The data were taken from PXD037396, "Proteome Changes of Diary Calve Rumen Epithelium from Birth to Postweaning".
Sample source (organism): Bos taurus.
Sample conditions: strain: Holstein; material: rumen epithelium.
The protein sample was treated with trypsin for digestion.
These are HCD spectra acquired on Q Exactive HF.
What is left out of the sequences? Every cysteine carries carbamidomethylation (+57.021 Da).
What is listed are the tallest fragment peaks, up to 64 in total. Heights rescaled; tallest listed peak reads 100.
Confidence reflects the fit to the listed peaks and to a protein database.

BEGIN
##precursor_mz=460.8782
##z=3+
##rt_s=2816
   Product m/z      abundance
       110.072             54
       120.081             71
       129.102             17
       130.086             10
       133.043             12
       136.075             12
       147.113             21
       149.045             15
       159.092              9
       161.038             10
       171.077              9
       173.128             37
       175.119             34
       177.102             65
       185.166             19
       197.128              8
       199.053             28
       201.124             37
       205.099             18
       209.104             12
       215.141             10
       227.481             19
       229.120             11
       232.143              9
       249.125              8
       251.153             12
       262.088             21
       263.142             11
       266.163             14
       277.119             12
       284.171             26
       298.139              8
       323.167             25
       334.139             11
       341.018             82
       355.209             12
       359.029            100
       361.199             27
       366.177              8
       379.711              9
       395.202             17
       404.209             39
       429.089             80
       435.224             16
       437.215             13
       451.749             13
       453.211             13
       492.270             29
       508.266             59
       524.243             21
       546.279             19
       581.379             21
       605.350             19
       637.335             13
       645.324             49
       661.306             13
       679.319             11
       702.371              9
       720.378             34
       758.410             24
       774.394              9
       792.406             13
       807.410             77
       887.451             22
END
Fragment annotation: y1 175.119; y2 361.199; y3 508.266; y4 645.324; y4++ 323.167; y5 758.410; y5++ 379.711; y6 887.451; y8++ 546.279; y6-H2O++ 435.224; a1 133.043; a2 262.088; internal EGF 334.139; immonium H 110.072; immonium F 120.081; immonium W 159.092
Best match: CEGFELHFWR, probability 99%
Modified residues: only the fixed ones | Formula: C64H85N17O16S | Precursor mass error: +3.4 ppm | Cleavages seen: 7 of 9 | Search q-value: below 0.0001 | Taxon: Bos taurus | Order not fixed by the main ion series: C1-E2, G3-F4